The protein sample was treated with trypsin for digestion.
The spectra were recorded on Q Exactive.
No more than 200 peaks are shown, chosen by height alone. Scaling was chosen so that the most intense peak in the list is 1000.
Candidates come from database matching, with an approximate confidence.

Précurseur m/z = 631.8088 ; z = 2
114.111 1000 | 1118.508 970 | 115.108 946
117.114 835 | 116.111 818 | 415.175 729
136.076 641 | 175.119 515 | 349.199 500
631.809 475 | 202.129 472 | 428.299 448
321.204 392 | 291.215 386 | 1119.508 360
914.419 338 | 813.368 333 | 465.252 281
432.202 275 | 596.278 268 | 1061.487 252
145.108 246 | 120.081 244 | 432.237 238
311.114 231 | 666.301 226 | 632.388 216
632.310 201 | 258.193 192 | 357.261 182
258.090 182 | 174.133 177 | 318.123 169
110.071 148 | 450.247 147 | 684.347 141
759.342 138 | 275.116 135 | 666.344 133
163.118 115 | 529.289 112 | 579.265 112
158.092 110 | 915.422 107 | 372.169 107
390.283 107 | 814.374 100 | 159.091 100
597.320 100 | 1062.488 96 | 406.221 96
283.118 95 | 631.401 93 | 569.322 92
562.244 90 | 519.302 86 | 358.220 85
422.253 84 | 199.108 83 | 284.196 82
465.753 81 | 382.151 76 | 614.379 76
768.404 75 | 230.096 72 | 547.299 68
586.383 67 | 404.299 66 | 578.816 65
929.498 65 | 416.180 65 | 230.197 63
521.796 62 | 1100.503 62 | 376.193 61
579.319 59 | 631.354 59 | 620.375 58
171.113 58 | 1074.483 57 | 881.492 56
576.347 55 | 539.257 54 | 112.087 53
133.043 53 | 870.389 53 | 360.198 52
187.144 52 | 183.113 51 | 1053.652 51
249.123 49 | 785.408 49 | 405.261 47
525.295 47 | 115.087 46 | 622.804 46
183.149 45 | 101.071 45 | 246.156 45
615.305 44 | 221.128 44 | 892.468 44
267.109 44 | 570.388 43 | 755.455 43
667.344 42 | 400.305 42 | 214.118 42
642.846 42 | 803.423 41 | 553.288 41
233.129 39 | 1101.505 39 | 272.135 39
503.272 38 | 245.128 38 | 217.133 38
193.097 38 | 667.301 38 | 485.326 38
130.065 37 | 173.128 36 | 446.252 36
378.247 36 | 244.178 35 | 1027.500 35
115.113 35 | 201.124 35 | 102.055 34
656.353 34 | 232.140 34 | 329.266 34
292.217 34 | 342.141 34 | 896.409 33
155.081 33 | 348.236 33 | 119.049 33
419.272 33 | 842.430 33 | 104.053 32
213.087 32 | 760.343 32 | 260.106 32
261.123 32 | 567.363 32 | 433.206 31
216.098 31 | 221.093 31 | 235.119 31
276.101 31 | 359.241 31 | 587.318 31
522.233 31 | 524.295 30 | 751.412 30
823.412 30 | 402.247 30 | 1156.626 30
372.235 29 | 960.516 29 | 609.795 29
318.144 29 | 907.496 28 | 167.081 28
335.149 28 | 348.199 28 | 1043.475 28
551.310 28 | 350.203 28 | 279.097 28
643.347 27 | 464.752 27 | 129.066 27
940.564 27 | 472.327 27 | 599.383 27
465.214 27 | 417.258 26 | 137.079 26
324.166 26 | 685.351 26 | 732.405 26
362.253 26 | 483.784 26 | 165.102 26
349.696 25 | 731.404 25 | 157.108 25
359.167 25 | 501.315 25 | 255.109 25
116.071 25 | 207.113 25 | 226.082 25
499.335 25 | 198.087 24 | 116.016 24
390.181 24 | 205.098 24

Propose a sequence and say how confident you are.
(itraq4)-GFTFSFPC(cam)R, confident

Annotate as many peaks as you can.
175.119  y1
335.149  y2
432.202  y3
579.265  y4
666.301  y5
813.368  y6
914.419  y7
1061.487  y8
202.129  b1
349.199  b2
450.247  b3
597.320  b4
684.347  b5
157.108  y1-H2O
158.092  y1-NH3
318.123  y2-NH3
415.175  y3-NH3
562.244  y4-NH3
896.409  y7-H2O
1043.475  y8-H2O
432.237  b3-H2O
174.133  a1
321.204  a2
422.253  a3
569.322  a4
656.353  a5
622.804  precursor-H2O 2+
631.809  precursor 2+
217.133  internal-FP-CO
221.128  internal-FT-CO
230.096  internal-PC(cam)-CO
245.128  internal-FP
249.123  internal-FT
258.090  internal-PC(cam)
112.087  imm(R-NH3)
120.081  imm(F)
133.043  imm(C(cam))
145.108  whole tag
114.111  tag reporter
115.108  tag reporter
115.113  tag reporter
116.111  tag reporter
117.114  tag reporter
350.203  b2 iso1
416.180  y3-NH3 iso1
433.206  y3 iso1
632.310  precursor 2+ iso1
667.301  y5 iso1
685.351  b5 iso1
814.374  y6 iso1
915.422  y7 iso1
1062.488  y8 iso1

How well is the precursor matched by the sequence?
Calculated m/z: 631.8091; error: -0.4 ppm.